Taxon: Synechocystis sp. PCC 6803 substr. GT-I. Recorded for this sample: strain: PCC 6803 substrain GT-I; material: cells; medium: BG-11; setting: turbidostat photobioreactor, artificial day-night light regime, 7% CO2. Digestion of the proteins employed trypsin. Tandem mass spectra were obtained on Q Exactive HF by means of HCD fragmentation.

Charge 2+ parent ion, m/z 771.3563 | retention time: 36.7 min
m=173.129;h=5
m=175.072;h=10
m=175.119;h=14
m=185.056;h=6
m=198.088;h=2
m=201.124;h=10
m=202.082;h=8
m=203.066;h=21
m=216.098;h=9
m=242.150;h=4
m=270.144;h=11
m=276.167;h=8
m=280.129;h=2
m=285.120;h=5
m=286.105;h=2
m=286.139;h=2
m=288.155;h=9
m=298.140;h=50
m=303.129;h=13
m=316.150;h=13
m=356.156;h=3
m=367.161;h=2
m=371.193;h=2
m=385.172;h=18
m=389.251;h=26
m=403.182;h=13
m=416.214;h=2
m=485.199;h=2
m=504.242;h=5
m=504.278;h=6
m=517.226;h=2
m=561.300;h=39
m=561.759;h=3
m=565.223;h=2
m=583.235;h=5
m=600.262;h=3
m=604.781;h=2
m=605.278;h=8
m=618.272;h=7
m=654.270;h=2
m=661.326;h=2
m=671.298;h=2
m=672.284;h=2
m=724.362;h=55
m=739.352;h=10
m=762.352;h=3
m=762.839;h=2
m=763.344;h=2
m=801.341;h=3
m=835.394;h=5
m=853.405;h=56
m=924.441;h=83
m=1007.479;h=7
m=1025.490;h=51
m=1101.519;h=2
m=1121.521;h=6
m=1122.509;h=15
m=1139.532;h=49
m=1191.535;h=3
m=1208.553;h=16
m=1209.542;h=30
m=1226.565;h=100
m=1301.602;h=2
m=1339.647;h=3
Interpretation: DSISNTAEYGDLTR (near certain)
Modified residues: none | Elemental formula: C63H100N18O27 | Explained intensity: 94%
What each peak is:
m=173.129;h=5 (int(SI-CO))
m=175.072;h=10 (a2)
m=175.119;h=14 (y1)
m=185.056;h=6 (b2-H2O)
m=198.088;h=2 (int(NT-H2O))
m=201.124;h=10 (int(SI))
m=202.082;h=8 (int(SN))
m=203.066;h=21 (b2)
m=216.098;h=9 (int(NT))
m=242.150;h=4 (?)
m=270.144;h=11 (?)
m=276.167;h=8 (y2)
m=280.129;h=2 (?)
m=285.120;h=5 (int(SNT-H2O))
m=286.105;h=2 (?)
m=286.139;h=2 (int(GDL))
m=288.155;h=9 (a3)
m=298.140;h=50 (b3-H2O)
m=303.129;h=13 (int(SNT))
m=316.150;h=13 (b3)
m=356.156;h=3 (?)
m=367.161;h=2 (?)
m=371.193;h=2 (?)
m=385.172;h=18 (b4-H2O)
m=389.251;h=26 (y3)
m=403.182;h=13 (b4)
m=416.214;h=2 (int(ISNT))
m=485.199;h=2 (?)
m=504.242;h=5 (y9-H2O^2)
m=504.278;h=6 (y4)
m=517.226;h=2 (b5)
m=561.300;h=39 (y5)
m=561.759;h=3 (y10-NH3^2)
m=565.223;h=2 (?)
m=583.235;h=5 (?)
m=600.262;h=3 (b6-H2O)
m=604.781;h=2 (y11-H2O^2)
m=605.278;h=8 (y11-NH3^2)
m=618.272;h=7 (b6)
m=654.270;h=2 (?)
m=661.326;h=2 (y12-H2O^2)
m=671.298;h=2 (b7-H2O)
m=672.284;h=2 (b7-NH3)
m=724.362;h=55 (y6)
m=739.352;h=10 (?)
m=762.352;h=3 (p-H2O^2)
m=762.839;h=2 (p-NH3^2)
m=763.344;h=2 (p-NH3^2 isotope)
m=801.341;h=3 (?)
m=835.394;h=5 (y7-H2O)
m=853.405;h=56 (y7)
m=924.441;h=83 (y8)
m=1007.479;h=7 (y9-H2O)
m=1025.490;h=51 (y9)
m=1101.519;h=2 (?)
m=1121.521;h=6 (y10-H2O)
m=1122.509;h=15 (y10-NH3)
m=1139.532;h=49 (y10)
m=1191.535;h=3 (?)
m=1208.553;h=16 (y11-H2O)
m=1209.542;h=30 (y11-NH3)
m=1226.565;h=100 (y11)
m=1301.602;h=2 (?)
m=1339.647;h=3 (y12)